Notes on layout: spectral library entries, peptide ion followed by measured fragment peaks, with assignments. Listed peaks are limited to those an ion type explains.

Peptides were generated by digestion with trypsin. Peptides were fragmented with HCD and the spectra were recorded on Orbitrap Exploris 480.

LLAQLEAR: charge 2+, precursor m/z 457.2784
[101.071,4] Q immonium; [102.055,10] E immonium;
[158.092,100] y1-NH3; [175.119,8] y1;
[199.180,36] a2; [227.175,14] b2;
[246.156,6] y2; [299.670,2] y5-H2O++;
[375.202,7] y3; [488.284,10] y4;
[598.333,5] y5-H2O; [599.320,3] y5-NH3;
[616.341,13] y5; [687.378,58] y6
Certainty: 99%